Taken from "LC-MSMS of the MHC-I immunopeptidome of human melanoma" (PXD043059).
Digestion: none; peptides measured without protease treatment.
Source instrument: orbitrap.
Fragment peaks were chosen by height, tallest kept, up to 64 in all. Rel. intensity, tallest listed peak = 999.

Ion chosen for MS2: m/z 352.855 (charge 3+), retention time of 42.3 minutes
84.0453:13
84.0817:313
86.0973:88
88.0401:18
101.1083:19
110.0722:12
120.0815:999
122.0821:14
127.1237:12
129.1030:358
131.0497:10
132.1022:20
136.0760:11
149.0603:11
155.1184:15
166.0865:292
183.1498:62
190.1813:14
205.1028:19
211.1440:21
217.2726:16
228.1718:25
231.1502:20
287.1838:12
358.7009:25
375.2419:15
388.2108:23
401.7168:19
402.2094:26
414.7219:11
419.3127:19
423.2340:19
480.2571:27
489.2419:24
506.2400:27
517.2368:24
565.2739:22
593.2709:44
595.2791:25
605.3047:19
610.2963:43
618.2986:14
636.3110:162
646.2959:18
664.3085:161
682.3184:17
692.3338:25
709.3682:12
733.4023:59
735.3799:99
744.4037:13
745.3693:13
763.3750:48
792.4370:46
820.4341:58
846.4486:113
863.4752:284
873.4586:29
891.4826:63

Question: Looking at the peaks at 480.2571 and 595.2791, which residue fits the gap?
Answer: The gap equals 115.0220 and corresponds to aspartate (D), which has a residue mass of 115.0269.

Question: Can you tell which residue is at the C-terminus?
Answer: Phenylalanine (F).

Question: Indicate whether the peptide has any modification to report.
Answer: None.

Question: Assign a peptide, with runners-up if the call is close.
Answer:
1) KVFSDRSAF [0.99]

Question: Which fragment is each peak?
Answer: 84.0817 -> K-NH3 immonium; 88.0401 -> D immonium; 101.1083 -> a1; 120.0815 -> F immonium; 166.0865 -> y1; 211.1440 -> b2-NH3; 228.1718 -> b2; 375.2419 -> b3; 401.7168 -> b7-H2O²⁺; 402.2094 -> b7-NH3²⁺; 480.2571 -> y4; 506.2400 -> FSDR internal; 595.2791 -> y5; 664.3085 -> y6-H2O; 682.3184 -> y6; 733.4023 -> b6; 792.4370 -> a7; 820.4341 -> b7; 863.4752 -> a8; 873.4586 -> b8-H2O; 891.4826 -> b8

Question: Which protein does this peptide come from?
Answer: Zinc finger protein 616 (ZNF616, Q08AN1), residues 528 to 536.

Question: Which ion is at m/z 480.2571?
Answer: m/z 480.2571 is due to y4, that is, the last 4 residues (RSAF), charge 1+.